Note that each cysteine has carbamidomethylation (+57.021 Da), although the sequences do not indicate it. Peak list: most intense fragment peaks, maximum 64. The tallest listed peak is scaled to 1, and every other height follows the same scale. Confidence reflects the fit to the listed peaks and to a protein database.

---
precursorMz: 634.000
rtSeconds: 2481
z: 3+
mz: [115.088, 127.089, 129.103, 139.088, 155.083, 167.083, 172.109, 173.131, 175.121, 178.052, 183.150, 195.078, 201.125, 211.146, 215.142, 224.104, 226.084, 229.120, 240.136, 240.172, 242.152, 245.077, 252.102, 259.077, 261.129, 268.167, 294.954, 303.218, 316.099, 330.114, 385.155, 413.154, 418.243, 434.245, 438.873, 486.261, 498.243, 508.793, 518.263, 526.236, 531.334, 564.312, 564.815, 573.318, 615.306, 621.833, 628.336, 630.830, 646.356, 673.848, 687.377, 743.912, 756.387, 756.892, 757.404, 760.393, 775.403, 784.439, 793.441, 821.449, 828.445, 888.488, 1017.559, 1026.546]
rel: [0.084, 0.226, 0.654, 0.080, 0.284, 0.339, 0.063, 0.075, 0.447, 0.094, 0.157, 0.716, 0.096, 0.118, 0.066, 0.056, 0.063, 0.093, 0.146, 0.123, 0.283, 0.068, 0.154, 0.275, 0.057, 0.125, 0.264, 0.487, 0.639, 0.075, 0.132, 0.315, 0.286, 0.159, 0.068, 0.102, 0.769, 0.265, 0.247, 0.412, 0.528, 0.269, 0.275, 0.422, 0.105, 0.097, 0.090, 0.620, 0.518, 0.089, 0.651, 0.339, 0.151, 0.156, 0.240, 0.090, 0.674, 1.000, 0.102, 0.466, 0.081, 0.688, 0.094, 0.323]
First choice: QMGPLIDEKLEDIDRK - fairly high, 90%
Modifications: none | Bonds covered: 11 of 15 | Protein's organism: Homo sapiens | Precursor neutral mass: 1898.978 Da | Residues the ladder does not order: Q1-P4, R15-K16
Assigned peaks:
* 303.218 = y2
* 418.243 = y3
* 531.334 = y4
* 646.356 = y5
* 775.403 = y6
* 888.488 = y7
* 508.793 = y8 2+
* 573.318 = y9 2+
* 630.830 = y10 2+
* 687.377 = y11 2+
* 743.912 = y12 2+
* 129.103 = y1-H2O
* 757.404 = y6-H2O
* 564.312 = y9-H2O 2+
* 564.815 = y9-NH3 2+
* 621.833 = y10-H2O 2+
* 498.243 = b9-NH3 2+
* 628.336 = p-NH3 3+
* 268.167 = internal-GPL
* 486.261 = internal-IDEK

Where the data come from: The biological source of the sample is Homo sapiens. Spectra were acquired by HCD fragmentation.